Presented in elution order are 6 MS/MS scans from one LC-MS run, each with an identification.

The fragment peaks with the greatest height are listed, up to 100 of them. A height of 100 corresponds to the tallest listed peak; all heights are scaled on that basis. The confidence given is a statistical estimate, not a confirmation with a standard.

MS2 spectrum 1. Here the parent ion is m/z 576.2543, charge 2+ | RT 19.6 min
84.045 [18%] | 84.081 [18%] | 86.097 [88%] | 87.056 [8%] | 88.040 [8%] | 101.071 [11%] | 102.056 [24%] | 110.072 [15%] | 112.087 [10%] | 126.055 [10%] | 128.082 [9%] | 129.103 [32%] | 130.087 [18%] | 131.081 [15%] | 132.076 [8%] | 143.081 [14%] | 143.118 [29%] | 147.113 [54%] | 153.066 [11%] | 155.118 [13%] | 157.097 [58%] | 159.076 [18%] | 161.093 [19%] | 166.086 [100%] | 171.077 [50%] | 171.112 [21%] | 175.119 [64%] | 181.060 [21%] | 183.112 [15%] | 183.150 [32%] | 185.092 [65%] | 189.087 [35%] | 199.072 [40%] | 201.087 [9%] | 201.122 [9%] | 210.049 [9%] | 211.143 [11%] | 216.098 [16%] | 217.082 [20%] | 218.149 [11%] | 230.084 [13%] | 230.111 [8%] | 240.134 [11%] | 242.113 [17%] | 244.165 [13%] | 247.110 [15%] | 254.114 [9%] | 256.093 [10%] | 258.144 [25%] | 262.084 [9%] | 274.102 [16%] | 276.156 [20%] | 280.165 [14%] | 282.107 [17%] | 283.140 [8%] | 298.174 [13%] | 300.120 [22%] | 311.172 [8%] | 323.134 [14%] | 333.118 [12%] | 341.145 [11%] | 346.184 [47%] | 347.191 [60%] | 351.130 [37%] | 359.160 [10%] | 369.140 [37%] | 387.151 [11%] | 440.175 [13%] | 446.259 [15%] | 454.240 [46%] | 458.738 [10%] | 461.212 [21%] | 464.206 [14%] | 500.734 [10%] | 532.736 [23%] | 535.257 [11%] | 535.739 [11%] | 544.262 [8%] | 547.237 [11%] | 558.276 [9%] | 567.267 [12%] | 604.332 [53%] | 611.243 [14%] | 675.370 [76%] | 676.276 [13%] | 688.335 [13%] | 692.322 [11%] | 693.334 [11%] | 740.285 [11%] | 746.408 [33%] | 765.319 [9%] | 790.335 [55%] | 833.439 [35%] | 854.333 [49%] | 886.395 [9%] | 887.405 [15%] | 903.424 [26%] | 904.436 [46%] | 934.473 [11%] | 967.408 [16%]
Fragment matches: imm. E-H2O 84.05; imm. L/I 86.10; imm. N 87.06; imm. D 88.04; imm. E 102.06; imm. R-NH3 112.09; a2 157.10; y1 175.12; b2 185.09; b3-H2O 280.17; b3 298.17; y4 464.21; y9-CH4SO(2+) 500.73; y9(2+) 532.74; y5 611.24; y6 740.29; y7-CH4SO 790.34; y7 854.33; y8 967.41
Best match: SPINEM[+15.9949]SSDR (very high)
Mods: oxidation on M6
Formula: C44H74N14O20S
Precursor error: +1.4 ppm
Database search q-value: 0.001
Organism: Caenorhabditis elegans

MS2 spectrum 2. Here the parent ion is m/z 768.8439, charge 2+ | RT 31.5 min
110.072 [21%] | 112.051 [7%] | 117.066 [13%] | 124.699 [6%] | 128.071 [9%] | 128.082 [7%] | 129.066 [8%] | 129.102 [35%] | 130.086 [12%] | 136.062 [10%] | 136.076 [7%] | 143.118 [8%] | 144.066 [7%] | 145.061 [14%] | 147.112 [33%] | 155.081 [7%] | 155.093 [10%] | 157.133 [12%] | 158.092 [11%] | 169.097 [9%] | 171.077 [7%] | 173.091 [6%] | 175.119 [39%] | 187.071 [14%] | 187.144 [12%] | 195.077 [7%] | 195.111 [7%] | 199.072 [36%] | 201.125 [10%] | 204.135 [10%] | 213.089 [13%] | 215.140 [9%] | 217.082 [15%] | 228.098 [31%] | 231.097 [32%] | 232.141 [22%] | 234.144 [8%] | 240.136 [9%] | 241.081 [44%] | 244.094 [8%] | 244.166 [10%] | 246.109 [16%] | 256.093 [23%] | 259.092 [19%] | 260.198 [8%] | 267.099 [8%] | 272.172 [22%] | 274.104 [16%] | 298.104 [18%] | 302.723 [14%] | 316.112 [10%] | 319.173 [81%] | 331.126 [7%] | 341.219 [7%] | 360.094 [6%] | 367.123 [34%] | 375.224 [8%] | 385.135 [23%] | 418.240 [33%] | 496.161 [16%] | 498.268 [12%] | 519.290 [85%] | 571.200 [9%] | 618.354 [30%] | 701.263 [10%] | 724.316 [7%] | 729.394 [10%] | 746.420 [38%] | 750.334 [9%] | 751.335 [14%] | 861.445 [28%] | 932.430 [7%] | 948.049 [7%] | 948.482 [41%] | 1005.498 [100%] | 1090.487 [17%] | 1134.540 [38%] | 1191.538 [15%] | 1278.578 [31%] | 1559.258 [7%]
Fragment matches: GS-CO internal 117.07; GS internal 145.06; y1-NH3 158.09; y1 175.12; EG internal 187.07; SE-H2O internal 199.07; VT internal 201.13; SE internal 217.08; a2 231.10; y2 232.14; b2-H2O 241.08; DQ internal 244.09; EGS-H2O internal 256.09; b2 259.09; EGS internal 274.10; b3-H2O 298.10; b3 316.11; y3 319.17; SDQ internal 331.13; b4-H2O 385.14; y4 418.24; y5 519.29; b6-H2O 571.20; y6 618.35; y7-NH3 729.39; y7 746.42; y8 861.45; y9 948.48; y10 1005.50; y11 1134.54; y13 1278.58
Best match: EEGSEGSDQVTVSGR (very high)
Mods: none
Formula: C59H97N19O29
Precursor error: +2.1 ppm
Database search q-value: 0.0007
Organism: Caenorhabditis elegans

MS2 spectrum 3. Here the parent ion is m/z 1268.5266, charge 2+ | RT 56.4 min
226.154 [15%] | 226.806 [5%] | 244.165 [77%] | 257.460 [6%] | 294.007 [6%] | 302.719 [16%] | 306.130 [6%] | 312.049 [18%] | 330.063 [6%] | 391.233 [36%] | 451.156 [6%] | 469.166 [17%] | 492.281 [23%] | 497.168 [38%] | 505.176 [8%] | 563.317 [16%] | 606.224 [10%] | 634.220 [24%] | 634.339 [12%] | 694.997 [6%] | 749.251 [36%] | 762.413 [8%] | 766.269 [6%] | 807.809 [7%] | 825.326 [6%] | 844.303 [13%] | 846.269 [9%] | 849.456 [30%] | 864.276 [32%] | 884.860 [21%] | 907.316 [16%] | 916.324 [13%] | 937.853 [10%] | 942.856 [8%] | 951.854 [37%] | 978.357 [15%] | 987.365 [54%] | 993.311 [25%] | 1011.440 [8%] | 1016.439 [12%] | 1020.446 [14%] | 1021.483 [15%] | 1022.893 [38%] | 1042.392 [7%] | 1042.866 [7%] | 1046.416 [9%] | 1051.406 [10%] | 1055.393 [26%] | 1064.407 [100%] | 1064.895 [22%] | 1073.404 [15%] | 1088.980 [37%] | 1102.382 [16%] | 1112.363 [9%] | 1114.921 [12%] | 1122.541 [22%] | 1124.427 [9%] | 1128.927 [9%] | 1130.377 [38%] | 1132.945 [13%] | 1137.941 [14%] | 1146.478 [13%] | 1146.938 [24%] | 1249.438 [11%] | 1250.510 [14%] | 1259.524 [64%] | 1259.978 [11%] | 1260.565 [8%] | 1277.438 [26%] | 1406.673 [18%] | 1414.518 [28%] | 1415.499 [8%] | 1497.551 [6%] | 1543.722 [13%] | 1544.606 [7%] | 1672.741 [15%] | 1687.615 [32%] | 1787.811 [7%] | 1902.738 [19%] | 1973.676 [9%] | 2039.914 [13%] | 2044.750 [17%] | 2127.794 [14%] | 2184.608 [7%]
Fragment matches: y2-H2O 226.15; y2 244.17; y3 391.23; a4 469.17; y4 492.28; b4 497.17; DDHH internal 505.18; y5 563.32; a5 606.22; b5 634.22; b6 749.25; y8 762.41; b14(2+) 844.30; b7-H2O 846.27; y9 849.46; b7 864.28; b16-H2O(2+) 907.32; b16(2+) 916.32; b17-H2O(2+) 942.86; b17(2+) 951.85; b18-H2O(2+) 978.36; b18(2+) 987.37; b8 993.31; y19-H2O(2+) 1011.44; y19(2+) 1020.45; y11 1021.48; b19(2+) 1022.89; b20-H2O(2+) 1064.41; b20(2+) 1073.40; y20(2+) 1088.98; a9 1102.38; b9-H2O 1112.36; y12 1122.54; b9 1130.38; b21-H2O(2+) 1137.94; y21(2+) 1146.48; b21(2+) 1146.94; precursor-H2O(2+) 1259.52; b10 1277.44; y14 1406.67; b11 1414.52; b12-H2O 1497.55; y15 1543.72; y16 1672.74; b14 1687.62; y17 1787.81; y19 2039.91; b19 2044.75; b20-H2O 2127.79
Best match: [+42.0106]-SDDHHDDEHFHTGDSGAAATFPK (very high)
Mods: acetylation on the N-terminus
Formula: C107H146N32O41
Precursor error: +2.5 ppm
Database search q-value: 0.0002
Organism: Caenorhabditis elegans

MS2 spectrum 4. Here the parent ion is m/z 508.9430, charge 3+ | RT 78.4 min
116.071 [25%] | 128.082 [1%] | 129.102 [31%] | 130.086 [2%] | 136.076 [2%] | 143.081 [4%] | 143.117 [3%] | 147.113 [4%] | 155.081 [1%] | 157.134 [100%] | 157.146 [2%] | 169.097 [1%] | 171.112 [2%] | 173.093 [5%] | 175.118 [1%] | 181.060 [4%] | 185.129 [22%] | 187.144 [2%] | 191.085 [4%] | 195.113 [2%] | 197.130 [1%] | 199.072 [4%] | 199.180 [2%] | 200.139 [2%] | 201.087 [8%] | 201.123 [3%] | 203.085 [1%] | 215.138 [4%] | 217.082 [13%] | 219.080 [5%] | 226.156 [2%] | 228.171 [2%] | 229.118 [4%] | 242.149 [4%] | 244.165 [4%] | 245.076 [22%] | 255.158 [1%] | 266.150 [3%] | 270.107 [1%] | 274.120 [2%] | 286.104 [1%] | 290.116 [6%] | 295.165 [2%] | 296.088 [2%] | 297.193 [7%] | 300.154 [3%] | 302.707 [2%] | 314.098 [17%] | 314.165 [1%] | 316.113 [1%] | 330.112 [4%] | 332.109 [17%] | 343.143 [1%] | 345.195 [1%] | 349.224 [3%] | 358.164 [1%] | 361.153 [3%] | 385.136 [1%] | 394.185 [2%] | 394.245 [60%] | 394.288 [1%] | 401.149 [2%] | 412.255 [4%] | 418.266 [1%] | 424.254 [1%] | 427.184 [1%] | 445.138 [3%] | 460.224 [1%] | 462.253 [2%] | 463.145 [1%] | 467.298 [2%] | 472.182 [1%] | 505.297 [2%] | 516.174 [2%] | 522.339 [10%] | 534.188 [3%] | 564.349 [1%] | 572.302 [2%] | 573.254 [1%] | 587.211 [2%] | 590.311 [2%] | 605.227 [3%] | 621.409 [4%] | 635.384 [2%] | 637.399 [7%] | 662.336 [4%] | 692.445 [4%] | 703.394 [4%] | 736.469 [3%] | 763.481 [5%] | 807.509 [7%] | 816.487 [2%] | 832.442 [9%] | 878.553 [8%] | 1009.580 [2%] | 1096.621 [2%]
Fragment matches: y1 116.07; a2 157.13; b2 185.13; y2-H2O 226.16; AAV internal 242.15; y2 244.17; y5(2+) 255.16; PPA internal 266.15; MAA internal 274.12; SMA internal 290.12; y3-H2O 297.19; b3 300.15; DES-H2O internal 314.10; DES internal 332.11; SMAA internal 361.15; y4-H2O 394.25; y4 412.26; y10(2+) 505.30; y6 637.40; y13-NH3(2+) 662.34; y7 736.47; y8 807.51; y9 878.55; y10 1009.58; y11 1096.62
Best match: ALDESMAAVKPPAKP (very high)
Mods: none
Formula: C67H113N17O21S
Precursor error: +3.5 ppm
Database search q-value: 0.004
Organism: Caenorhabditis elegans

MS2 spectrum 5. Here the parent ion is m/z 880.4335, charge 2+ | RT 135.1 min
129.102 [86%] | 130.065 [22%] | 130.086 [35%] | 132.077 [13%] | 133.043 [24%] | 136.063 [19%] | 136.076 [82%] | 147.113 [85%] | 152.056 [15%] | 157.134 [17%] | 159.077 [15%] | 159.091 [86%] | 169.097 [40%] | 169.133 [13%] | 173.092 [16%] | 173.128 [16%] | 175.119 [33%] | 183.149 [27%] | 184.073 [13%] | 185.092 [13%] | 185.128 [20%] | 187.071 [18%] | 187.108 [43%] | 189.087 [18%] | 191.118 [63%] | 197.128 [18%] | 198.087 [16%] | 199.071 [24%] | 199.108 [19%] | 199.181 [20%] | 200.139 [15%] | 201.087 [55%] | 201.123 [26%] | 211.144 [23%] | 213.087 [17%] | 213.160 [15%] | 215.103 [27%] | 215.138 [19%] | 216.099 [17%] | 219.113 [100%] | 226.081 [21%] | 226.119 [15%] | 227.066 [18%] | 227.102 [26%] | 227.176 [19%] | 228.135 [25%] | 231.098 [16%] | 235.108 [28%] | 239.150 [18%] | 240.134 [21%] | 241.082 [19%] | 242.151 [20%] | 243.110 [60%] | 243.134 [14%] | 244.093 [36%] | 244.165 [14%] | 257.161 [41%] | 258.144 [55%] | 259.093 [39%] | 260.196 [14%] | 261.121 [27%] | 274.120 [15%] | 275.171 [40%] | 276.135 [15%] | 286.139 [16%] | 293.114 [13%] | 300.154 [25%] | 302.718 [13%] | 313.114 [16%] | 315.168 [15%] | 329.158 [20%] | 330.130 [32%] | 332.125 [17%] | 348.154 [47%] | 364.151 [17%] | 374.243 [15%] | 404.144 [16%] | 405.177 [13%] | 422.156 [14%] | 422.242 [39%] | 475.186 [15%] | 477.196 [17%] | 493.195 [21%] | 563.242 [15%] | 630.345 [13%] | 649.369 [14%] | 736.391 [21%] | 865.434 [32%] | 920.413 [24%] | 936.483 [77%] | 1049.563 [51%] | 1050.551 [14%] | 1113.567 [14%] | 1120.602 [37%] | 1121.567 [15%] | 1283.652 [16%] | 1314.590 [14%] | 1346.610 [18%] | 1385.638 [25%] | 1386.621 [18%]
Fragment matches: y1-H2O 129.10; y1-NH3 130.09; imm. Y 136.08; y1 147.11; a2 191.12; b2 219.11; y2-H2O 257.16; y2-NH3 258.14; y2 275.17; SNL internal 315.17; AEE internal 330.13; b3 348.15; EYA internal 364.15; EEY-H2O internal 404.14; EEY internal 422.16; y3 422.24; b4 477.20; AEEY internal 493.20; y5 649.37; y6 736.39; y7 865.43; y8 936.48; y9 1049.56; y10 1120.60; y11 1283.65
Best match: FAEEYALAESNLFQK (very high)
Mods: none
Formula: C81H118N18O26
Precursor error: +3.4 ppm
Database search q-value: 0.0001
Organism: Caenorhabditis elegans

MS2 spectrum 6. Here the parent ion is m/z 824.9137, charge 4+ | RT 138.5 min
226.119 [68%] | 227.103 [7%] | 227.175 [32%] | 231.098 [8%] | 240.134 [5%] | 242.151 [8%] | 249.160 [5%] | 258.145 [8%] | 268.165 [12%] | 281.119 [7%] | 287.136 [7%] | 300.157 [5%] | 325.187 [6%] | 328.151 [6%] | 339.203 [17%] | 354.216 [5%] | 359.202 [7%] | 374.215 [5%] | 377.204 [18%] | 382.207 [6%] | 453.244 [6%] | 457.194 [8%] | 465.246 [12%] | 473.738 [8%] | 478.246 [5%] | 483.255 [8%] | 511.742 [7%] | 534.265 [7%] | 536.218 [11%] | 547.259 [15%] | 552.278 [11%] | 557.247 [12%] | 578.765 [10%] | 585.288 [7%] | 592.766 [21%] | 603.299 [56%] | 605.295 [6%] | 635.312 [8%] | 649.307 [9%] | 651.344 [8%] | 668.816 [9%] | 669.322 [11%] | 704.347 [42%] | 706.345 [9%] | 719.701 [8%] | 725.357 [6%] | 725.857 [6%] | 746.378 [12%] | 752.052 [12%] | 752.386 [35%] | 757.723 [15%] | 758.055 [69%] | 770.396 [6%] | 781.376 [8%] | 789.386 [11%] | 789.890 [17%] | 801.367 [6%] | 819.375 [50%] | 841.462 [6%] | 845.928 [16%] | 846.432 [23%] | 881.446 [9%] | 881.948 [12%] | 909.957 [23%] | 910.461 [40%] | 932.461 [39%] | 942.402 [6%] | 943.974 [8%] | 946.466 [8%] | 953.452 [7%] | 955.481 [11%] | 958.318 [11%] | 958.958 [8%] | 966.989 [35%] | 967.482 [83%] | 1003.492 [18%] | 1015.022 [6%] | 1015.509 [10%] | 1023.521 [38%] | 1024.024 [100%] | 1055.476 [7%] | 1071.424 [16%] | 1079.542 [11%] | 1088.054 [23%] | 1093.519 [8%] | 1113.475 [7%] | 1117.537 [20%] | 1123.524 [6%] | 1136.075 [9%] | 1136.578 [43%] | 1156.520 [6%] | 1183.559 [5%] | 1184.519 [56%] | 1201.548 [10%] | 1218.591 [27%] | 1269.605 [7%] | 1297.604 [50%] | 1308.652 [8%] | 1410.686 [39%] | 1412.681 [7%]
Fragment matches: b2 227.18; y2-H2O 258.15; PIG internal 268.17; TNA internal 287.14; IEG internal 300.16; PIGG internal 325.19; TPE internal 328.15; y3 377.20; PIGGG internal 382.21; PETE internal 457.19; PIGGGT internal 483.26; b10(2+) 557.25; y5-H2O 585.29; b11(2+) 592.77; y5 603.30; b12(2+) 649.31; y6 704.35; y7-H2O 801.37; y7 819.38; y8 932.46; y19(2+) 943.97; b9 953.45; y9 1003.49; b10 1113.48; y10 1117.54; a11 1156.52; b11 1184.52; y11 1218.59; a12 1269.61; b12 1297.60; b13 1410.69
Best match: IIEGAMSHNC[+57.0215]AIIPIGGGTSVTNALDTPETEK (high)
Mods: carbamidomethylation on C10
Formula: C139H230N38O50S2
Precursor error: +5.8 ppm
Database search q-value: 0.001
Organism: Caenorhabditis elegans

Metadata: Species listed for the study: Caenorhabditis elegans and Homo sapiens. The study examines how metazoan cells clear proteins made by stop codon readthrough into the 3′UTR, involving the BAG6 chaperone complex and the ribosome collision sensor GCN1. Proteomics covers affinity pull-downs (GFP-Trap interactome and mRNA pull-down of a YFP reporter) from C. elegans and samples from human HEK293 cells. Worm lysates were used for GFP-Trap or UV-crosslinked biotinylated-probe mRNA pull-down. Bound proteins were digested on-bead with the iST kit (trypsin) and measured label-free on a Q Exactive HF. The sample was digested using trypsin. The mass spectrometer used was Q Exactive HF, with HCD as the fragmentation method.